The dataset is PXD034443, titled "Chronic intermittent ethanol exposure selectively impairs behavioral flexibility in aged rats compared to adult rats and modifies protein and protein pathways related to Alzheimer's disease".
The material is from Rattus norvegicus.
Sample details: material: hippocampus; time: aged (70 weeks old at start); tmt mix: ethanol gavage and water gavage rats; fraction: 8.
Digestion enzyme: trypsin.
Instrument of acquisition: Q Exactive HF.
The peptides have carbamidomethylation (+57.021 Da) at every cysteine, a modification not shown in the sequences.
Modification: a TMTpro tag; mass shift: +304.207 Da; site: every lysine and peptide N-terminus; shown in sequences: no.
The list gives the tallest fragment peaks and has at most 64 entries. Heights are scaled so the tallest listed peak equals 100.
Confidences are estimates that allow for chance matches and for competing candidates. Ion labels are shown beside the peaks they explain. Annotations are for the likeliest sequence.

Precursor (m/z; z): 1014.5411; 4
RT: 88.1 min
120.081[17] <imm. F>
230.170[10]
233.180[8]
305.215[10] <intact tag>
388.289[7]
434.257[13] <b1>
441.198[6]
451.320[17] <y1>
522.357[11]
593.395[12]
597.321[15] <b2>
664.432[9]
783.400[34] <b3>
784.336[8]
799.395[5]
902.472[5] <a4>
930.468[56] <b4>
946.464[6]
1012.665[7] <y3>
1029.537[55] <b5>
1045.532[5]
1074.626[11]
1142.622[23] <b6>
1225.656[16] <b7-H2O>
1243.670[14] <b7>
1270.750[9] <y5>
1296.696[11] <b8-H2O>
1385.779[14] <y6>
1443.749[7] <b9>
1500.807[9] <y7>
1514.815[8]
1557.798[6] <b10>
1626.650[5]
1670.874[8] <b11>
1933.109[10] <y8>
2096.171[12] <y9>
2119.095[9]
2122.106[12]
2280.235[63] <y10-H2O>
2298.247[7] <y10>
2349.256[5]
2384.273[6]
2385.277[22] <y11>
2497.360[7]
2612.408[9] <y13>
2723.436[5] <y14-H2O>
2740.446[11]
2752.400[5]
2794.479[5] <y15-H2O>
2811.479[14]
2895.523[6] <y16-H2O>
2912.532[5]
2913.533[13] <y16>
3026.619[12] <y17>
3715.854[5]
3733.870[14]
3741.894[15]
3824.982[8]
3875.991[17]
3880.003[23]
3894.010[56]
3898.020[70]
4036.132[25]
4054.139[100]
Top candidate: EYWFVLTAENLSW[Oxidation]YKDDEEKEK (prob. 90%)
PTMs: oxidation on W13; Formula: C163[13C]28H284N32[15N]8O55; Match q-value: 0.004; From protein: Dynamin-1 (Dnm1, P21575); Protein's organism: Rattus norvegicus; Neutral mass: 4054.135 Da; Order not shown by the fragments: A8-E9, K20-E21